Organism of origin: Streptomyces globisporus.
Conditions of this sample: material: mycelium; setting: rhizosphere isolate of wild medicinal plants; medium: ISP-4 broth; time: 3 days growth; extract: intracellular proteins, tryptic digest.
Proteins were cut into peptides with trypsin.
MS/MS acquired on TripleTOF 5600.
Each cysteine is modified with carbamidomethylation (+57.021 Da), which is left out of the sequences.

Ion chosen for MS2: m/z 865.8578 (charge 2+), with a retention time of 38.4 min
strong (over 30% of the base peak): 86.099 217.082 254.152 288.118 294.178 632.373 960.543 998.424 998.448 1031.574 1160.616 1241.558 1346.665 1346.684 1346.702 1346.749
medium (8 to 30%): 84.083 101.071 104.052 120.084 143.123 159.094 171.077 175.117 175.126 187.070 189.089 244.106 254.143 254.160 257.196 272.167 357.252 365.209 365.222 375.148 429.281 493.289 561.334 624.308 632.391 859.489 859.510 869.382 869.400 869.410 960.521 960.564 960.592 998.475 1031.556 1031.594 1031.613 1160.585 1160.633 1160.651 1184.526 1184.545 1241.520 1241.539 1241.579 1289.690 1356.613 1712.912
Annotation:
y2 +FK 294.178
y3 +A 365.222
y5 +MQ 624.308
y7 +NM 869.400
y8 +E 998.448
y9 +W 1184.526
y10 +G 1241.539
b2 +TD 217.082
b3 +A 288.118
b4 +S 375.148
a2 189.089
Q immonium 101.071
M immonium 104.052
W immonium 159.094
Candidates:
* TDASDGWENMMQAFK 99%
Modified residues: none | Elemental formula: C73H107N19O26S2 | Precursor error: -3.8 ppm | Bond coverage: 10 of 14 | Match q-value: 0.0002 | Measured neutral mass: 1729.701 Da